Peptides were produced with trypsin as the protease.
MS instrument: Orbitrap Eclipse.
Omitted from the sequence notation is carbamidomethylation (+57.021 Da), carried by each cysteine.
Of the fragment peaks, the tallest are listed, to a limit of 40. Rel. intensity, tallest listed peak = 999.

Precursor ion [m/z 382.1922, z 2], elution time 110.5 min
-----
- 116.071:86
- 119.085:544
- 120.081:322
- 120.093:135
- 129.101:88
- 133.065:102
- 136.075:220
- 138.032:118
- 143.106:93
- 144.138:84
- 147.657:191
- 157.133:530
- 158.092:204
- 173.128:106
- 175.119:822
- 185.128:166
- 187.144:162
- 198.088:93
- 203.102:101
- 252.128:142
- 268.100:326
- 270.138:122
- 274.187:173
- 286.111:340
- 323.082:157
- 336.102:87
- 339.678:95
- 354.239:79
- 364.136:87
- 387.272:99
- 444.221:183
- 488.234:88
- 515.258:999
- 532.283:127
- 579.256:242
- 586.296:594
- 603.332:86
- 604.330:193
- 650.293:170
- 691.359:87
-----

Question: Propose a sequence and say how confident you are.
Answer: {"LAAGM(+15.99)ER": "95%"}

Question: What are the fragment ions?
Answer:
175.119: y1
579.256: y5
650.293: y6
185.128: b2
158.092: y1-NH3
444.221: y4-CH4SO
515.258: y5-CH4SO
586.296: y6-CH4SO
157.133: a2

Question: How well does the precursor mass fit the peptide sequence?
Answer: Taking 382.1920 as the calculated m/z, the error equals +0.6 ppm.

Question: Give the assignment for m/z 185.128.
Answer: At m/z 185.128: b2, corresponding to the first 2 residues (LA), charge 1+.

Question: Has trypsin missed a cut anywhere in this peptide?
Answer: No missed sites.

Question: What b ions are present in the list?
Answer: b2.